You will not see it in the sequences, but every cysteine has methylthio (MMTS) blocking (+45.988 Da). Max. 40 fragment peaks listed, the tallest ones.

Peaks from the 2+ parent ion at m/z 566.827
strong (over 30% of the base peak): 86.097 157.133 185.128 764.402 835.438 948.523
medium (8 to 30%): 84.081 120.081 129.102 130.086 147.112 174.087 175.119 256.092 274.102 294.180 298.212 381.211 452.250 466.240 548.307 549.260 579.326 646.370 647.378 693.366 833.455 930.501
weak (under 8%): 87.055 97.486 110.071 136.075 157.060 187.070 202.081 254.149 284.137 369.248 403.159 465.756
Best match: AILAANIYQR
Confidence: confident
Modified residues: none | Calculated mass: 1131.6400 Da | Explained intensity: 62% | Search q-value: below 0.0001 | Protein: Mannan polymerase complexes subunit MNN9 (MNN9, P39107) | Residues: 256-265 | Observed mass: 1131.639 Da
Assignments: imm L/I 86.097, imm N 87.055, imm Y 136.075, a2 157.133, y1 175.119, b2 185.128, b3 298.212, b4 369.248, y3 466.240, y4 579.326, y5 693.366, y6 764.402, y7 835.438, y8 948.523

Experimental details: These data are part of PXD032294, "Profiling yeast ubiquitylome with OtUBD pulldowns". The specimen is from Saccharomyces cerevisiae. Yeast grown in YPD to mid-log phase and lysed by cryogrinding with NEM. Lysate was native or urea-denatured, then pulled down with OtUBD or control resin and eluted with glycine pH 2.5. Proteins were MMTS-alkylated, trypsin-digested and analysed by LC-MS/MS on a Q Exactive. Recorded for this sample: material: whole cell lysate, affinity pulldown eluate; medium: YPD; time: mid-exponential phase. The proteins were cleaved with trypsin. MS used: Q Exactive.